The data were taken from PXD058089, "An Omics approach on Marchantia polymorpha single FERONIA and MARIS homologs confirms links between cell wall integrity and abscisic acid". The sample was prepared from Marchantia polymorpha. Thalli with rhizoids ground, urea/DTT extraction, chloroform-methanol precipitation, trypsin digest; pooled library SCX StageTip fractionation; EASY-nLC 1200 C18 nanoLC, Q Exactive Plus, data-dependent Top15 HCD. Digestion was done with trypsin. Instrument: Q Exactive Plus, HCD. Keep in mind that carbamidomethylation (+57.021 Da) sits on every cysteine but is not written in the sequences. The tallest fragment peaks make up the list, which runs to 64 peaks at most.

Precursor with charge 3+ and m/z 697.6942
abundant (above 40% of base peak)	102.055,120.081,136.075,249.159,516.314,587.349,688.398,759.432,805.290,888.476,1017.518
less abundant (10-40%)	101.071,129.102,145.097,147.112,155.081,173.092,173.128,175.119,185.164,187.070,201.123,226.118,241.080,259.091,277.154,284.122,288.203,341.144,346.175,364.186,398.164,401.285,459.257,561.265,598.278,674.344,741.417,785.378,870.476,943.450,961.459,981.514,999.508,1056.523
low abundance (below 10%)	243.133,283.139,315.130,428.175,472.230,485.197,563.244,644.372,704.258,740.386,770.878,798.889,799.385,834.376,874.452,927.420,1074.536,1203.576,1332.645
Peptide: YLSLGPQDSIEEATADLLR (high, 99%)
Modified residues: none
Chemical formula: C91H147N23O33
Calculated mass: 2090.0532 Da
Precursor mass error: +3.6 ppm
Matched intensity: 77%
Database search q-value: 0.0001
Order not shown by the fragments: Y1-L2, L4-S9
Marked peaks:
ion	m/z
y1	175.12
y2	288.20
y3	401.29
y4	516.31
y5	587.35
y6	688.40
y7	759.43
y8	888.48
y9	1017.52
b2	277.15
b3	364.19
b9	961.46
b10	1074.54
b11	1203.58
y7-H2O	741.42
y9-H2O	999.51
y14-NH3^2+	770.88
y15-H2O^2+	798.89
y15-NH3^2+	799.39
b3-H2O	346.18
b4-H2O	459.26
b9-H2O	943.45
b10-H2O	1056.52
a2	249.16
internal-AT-CO	145.10
internal-GP	155.08
internal-AT	173.09
internal-LS-CO	173.13
internal-AD	187.07
internal-LS	201.12
internal-PQ	226.12
internal-EE-H2O	241.08
internal-IE	243.13
internal-EE	259.09
internal-GPQ	283.14
internal-PQD	341.14
internal-GPQD	398.16
internal-PQDS	428.18
Q immonium	101.07
E immonium	102.06
Y immonium	136.08